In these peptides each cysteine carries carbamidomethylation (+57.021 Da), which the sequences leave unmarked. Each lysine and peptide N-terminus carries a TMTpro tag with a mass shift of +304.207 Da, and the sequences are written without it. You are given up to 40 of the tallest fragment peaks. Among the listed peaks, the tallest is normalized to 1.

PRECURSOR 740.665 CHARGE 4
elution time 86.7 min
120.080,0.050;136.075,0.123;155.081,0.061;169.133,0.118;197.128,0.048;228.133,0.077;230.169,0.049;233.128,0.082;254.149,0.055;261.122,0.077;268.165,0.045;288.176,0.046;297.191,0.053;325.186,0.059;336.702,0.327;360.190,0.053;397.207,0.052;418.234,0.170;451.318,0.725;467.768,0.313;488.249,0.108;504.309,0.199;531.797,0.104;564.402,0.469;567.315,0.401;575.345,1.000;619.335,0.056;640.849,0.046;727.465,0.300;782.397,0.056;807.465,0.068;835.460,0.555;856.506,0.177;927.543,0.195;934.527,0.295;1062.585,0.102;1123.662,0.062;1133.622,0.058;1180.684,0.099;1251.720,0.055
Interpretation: AGAAPYVQAFDSLLAGPVAEYLK
P(correct): 0.99
Alternatives: none close
Mods: only the fixed ones
Calculated monoisotopic mass: 2958.6352 Da
Cleavages seen: 14 of 22
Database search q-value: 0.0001
Species: Homo sapiens
Observed mass: 2958.631 Da
Order not shown by the fragments: A1-A3, P5-Y6, F10-L14, P17-V18
Fragment annotation: 120.080 (imm F); 136.075 (imm Y); 155.081 (internal GP); 169.133 (internal PV-CO); 197.128 (internal PV); 228.133 (internal VQ); 233.128 (internal PY-CO); 254.149 (internal GPV); 261.122 (internal PY); 268.165 (internal PVA); 325.186 (internal AGPV); 360.190 (internal PYV); 397.207 (internal PVAE); 451.318 (y1); 488.249 (internal PYVQ); 504.309 (b3); 564.402 (y2); 575.345 (b4); 727.465 (y3); 807.465 (a6); 835.460 (b6); 856.506 (y4); 927.543 (y5); 934.527 (b7); 1062.585 (b8); 1123.662 (y7); 1133.622 (b9); 1180.684 (y8); 1251.720 (y9)

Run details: Organism of origin: Homo sapiens. Experimental condition: material: Merkel cell carcinoma cells. Proteolytic enzyme: trypsin. Measured on Orbitrap Eclipse (HCD).